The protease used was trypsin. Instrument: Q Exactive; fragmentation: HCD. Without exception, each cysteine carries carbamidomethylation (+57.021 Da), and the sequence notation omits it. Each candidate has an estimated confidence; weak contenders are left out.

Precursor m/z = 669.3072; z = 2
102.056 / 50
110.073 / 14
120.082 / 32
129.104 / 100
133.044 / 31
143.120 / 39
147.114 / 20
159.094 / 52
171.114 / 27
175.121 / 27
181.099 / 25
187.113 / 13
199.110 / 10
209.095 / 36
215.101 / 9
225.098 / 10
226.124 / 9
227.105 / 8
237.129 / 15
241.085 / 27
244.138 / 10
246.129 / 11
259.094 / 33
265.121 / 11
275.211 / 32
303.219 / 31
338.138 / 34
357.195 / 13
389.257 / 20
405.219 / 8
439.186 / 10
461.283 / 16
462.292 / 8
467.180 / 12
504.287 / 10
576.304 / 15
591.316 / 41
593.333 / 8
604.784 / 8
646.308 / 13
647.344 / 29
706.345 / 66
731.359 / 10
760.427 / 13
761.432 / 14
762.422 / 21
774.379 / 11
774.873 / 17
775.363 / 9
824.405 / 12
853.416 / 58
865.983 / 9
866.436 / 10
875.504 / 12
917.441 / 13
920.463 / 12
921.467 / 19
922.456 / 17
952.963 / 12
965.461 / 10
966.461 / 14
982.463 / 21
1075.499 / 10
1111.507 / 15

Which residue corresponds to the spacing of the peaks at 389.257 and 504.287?
The gap is 115.030, which matches aspartate (D), residue mass 115.027.

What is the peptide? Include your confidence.
EPEEFDSDTLR [99%]

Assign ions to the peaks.
102.056 [a1] | 120.082 [immonium F] | 175.121 [y1] | 199.110 [a2] | 209.095 [b2-H2O] | 227.105 [b2] | 338.138 [b3-H2O] | 389.257 [y3] | 467.180 [b4-H2O] | 504.287 [y4] | 591.316 [y5] | 604.784 [y10(2+)] | 706.345 [y6] | 853.416 [y7] | 982.463 [y8] | 1111.507 [y9]